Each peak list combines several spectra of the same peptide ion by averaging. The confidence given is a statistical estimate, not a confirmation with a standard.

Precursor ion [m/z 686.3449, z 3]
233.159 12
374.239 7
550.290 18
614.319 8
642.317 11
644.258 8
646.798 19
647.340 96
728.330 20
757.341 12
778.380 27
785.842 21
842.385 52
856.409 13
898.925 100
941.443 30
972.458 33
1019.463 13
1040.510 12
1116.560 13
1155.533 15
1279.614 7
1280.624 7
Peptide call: LFILDYHDVYMPFLDR
P(correct): 0.99
PTMs: none; Formula: C99H141N21O25S; Calculated mass: 2056.0128 Da; Intensity explained: 88%; Bond coverage: 12 of 15
Annotation:
* 233.159 = a2
* 374.239 = b3
* 550.290 = y4
* 646.798 = y10++
* 647.340 = y5
* 728.330 = y11++
* 778.380 = y6
* 785.842 = y12++
* 842.385 = y13++
* 898.925 = y14++
* 941.443 = y7
* 972.458 = y15++
* 1040.510 = y8
* 1116.560 = b9
* 1155.533 = y9
* 1279.614 = b10
* 1280.624 = b10 M+1

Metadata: Source species: Zea mays. Dissociation method: CID.